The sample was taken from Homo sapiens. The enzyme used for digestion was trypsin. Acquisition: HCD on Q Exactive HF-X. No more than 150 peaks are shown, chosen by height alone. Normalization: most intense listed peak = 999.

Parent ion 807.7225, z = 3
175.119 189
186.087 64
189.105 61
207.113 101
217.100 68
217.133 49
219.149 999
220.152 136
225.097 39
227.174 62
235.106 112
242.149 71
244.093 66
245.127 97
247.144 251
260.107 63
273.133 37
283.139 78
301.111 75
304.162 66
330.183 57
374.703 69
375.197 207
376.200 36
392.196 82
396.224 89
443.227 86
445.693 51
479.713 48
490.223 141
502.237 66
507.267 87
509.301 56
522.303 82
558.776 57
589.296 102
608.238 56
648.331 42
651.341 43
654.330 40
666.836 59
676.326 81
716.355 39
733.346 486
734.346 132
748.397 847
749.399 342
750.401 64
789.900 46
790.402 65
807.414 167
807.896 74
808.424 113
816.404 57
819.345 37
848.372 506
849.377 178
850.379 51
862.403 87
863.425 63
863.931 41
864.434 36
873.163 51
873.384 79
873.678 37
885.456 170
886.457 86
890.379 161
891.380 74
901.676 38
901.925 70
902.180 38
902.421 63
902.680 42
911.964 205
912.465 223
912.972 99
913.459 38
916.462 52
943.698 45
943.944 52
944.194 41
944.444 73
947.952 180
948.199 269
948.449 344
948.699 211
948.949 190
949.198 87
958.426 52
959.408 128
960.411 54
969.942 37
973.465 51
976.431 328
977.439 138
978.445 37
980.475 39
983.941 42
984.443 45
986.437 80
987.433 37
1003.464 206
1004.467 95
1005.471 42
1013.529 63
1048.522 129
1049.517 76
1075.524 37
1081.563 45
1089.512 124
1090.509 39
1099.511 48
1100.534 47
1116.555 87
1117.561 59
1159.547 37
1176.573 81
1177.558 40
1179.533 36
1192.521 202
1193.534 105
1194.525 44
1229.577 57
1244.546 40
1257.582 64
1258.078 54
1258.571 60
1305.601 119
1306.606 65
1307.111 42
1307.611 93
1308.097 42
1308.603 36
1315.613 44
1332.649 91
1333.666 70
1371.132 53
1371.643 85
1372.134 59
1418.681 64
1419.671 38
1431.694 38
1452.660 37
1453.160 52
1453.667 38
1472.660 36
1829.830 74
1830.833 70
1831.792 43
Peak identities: y1 at 175.119, a2 at 207.113, b2-H2O at 217.100, b2 at 235.106, internal PNA at 283.139, internal QDG at 301.111, y2 at 304.162, internal ILC at 330.183, y3 at 375.197, y3 13C at 376.200, internal PNAI at 396.224, y9-H2O++ at 479.713, y4 at 490.223, y5 at 589.296, y6 at 676.326, y7 at 733.346, y7 13C at 734.346, b7 at 819.345, y8 at 848.372, y8 13C at 849.377, y8 13C2 at 850.379, b8 at 890.379, b8 13C at 891.380, y9-H2O at 958.426, y9-NH3 at 959.408, y9-NH3 13C at 960.411, y9 at 976.431, y9 13C at 977.439, y9 13C2 at 978.445, b9-NH3 at 986.437, b9-NH3 13C at 987.433, b9 at 1003.464, b9 13C at 1004.467, b9 13C2 at 1005.471, y10 at 1089.512, y10 13C at 1090.509, b10-NH3 at 1099.511, b10 at 1116.555, b10 13C at 1117.561, y11 at 1192.521, y11 13C at 1193.534, y12 at 1305.601, y12 13C at 1306.606, y12 13C2 at 1307.611, b12-NH3 at 1315.613, b12 at 1332.649, y13 at 1418.681
Candidate: AYMQNPNAIILCIQDGSVDAER
Assignment confidence: secure
Monoisotopic mass: 2420.1464 Da
Intensity explained: 36%
Bonds covered: 16 of 21
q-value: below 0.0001
Protein's organism: Homo sapiens
Precursor neutral mass: 2420.146 Da
Residues whose order the peaks leave open: A1-Y2, M3-N7